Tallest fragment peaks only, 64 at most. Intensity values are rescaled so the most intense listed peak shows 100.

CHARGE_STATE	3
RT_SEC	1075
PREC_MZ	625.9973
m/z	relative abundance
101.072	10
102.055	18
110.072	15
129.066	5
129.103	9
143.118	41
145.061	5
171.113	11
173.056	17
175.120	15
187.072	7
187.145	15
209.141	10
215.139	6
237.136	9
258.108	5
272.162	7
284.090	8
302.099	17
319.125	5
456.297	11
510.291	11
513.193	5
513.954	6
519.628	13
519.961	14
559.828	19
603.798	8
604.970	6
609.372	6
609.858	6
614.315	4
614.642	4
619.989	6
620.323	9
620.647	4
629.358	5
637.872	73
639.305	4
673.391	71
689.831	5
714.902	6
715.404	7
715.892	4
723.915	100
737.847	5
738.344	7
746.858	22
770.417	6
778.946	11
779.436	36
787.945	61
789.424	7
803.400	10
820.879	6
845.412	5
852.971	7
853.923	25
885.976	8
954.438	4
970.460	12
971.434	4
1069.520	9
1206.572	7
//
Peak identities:
175.120  y1
510.291  y8^2+
559.828  y9^2+
637.872  y11^2+
673.391  y12^2+
723.915  y13^2+
787.945  y14^2+
173.056  b2
302.099  b3
737.847  b14^2+
629.358  y11-17^2+
714.902  y13-18^2+
715.404  y13-17^2+
778.946  y14-18^2+
779.436  y14-17^2+
284.090  b3-18
513.193  b5-18
145.061  a2
619.989  precursor-18^3+
620.323  precursor-17^3+
129.066  AG internal
187.072  GE internal
258.108  EQ internal
101.072  immonium Q
102.055  immonium E
738.344  b14^2+ isotope
Peptide call: DGEQTAGVVFANREKVR, 99%
Modifications: none
Molecular formula: C79H130N26O27
Calculated monoisotopic mass: 1874.9599 Da
Share of listed intensity explained: 60%
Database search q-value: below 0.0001
Protein: Homocitrate synthase NifV (SAMN02745219_02409, A0A1M6IT90)
Protein positions: 27-43
Neutral mass: 1874.970 Da

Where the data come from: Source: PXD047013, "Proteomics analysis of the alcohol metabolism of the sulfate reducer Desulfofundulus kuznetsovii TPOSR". This sample is of Desulfofundulus sp. TPOSR origin. Sample details: strain: TPOSR (DSM 110707); genome: GCF_011393055.1; material: cells; treatment: lactate (20 mM) as electron donor; time: mid-exponential phase. Proteolysis: trypsin. Measured on Orbitrap Exploris 480 (HCD).